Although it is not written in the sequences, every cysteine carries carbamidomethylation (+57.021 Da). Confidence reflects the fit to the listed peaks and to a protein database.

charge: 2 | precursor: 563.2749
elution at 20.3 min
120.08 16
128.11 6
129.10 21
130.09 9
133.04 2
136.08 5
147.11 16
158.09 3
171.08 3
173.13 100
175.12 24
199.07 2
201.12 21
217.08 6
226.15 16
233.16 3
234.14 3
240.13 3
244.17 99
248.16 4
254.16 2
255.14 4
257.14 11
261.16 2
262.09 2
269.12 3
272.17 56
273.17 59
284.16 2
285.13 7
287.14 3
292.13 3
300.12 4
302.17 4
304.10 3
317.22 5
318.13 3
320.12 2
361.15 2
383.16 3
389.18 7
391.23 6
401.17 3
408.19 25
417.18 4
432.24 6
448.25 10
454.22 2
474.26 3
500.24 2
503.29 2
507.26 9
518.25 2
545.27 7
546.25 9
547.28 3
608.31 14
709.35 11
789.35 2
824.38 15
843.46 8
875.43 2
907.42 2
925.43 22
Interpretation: SITN(+0.98)TTVCTK (99%)
Mods: deamidation on N4 | Elemental formula: C45H80N12O19S | Monoisotopic mass: 1124.5383 Da | Precursor mass error: -2.7 ppm | Share of listed intensity explained: 40% | Cleavages seen: 8 of 9 | Protein match: Splicing factor 1 (Sf1, Q64213) | Protein positions: 272-281
Matched peaks: 129.10 (y1-H2O), 130.09 (y1-NH3), 133.04 (imm(C(cam))), 147.11 (y1), 173.13 (a2), 201.12 (b2), 248.16 (y2), 284.16 (b3-H2O), 300.12 (int(TN(+0.98)T-H2O)), 302.17 (b3), 318.13 (int(TN(+0.98)T)), 361.15 (int(TVC)), 408.19 (y3), 500.24 (b5-H2O), 507.26 (y4), 608.31 (y5), 709.35 (y6), 824.38 (y7), 907.42 (y8-H2O), 925.43 (y8)

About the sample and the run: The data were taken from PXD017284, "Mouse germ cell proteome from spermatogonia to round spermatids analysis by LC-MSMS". Source organism: Mus musculus. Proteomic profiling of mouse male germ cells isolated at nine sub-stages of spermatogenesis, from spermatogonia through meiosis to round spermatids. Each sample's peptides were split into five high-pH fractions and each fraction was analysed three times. Conditions of this sample: material: male germ cells; time: round spermatids; fraction: fraction 1. Digested with trypsin. Spectra from Q Exactive HF, fragmentation method HCD.